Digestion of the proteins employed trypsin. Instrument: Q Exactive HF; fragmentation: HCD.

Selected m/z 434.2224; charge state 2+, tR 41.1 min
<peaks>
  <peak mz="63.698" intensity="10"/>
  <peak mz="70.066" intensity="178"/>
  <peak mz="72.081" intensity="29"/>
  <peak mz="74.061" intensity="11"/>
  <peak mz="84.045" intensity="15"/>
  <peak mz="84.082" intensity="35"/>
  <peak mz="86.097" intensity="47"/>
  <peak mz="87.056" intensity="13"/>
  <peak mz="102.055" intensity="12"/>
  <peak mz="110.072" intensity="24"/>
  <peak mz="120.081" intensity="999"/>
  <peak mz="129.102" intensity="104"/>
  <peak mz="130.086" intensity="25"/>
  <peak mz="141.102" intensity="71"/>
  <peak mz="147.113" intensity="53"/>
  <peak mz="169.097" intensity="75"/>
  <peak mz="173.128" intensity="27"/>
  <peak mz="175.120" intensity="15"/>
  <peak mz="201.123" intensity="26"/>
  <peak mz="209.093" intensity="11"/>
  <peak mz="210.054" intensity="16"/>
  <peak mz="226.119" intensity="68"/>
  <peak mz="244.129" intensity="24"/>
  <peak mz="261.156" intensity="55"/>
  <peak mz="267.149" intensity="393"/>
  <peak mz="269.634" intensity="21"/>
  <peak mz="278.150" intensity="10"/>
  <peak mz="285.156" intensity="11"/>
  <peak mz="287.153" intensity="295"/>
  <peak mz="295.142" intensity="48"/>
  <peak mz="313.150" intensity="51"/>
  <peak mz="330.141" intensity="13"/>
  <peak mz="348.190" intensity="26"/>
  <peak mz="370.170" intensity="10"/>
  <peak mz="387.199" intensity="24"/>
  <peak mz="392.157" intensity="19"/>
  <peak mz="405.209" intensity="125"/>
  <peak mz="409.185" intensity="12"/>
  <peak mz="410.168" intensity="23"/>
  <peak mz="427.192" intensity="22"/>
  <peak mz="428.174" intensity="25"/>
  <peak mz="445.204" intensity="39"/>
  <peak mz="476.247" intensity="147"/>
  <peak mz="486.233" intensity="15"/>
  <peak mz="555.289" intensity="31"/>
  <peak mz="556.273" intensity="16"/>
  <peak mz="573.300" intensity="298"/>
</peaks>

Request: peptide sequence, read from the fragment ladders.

The 2+ precursor ion, m/z 434.2224, has neutral mass 866.430 Da.

y series | from C-terminus | start H2O + H+ (19.018):
y1 147.113: +128.095 = K
y2 261.156: +114.043 = N
y3 348.190: +87.034 = S
y4 405.209: +57.019 = G
y5 476.247: +71.038 = A
y6 573.300: +97.053 = P
Subtracting the last y ion from MH+: 294.14 = perhaps F + F

Putting the steps together: [294.14]PAGSNK. This is not a full sequence.

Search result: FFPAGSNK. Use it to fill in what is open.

Gap 294.14 -> FF (294.137)
Calculated mass 866.429 Da; observed 866.430 Da.

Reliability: 99%
Fragment assignments: 120.081 is immonium F; 267.149 is a2; 573.300 is y6; 287.153 is y6(2+); 70.066 is immonium P; 476.247 is y5; 405.209 is y4; 129.102 is y1-H2O; 169.097 is int. PA; 141.102 is int. PA-CO; 226.119 is int. PAG; 261.156 is y2; 147.113 is y1; 313.150 is int. PAGS; 295.142 is b2; 84.082 is immonium K-NH3; 555.289 is y6-H2O; 348.190 is y3; 130.086 is y1-NH3; 244.129 is y2-NH3; 387.199 is y4-H2O; 427.192 is int. PAGSN; 556.273 is y6-NH3; 330.141 is int. AGSN; 87.056 is immonium N; 278.150 is y6-H2O(2+)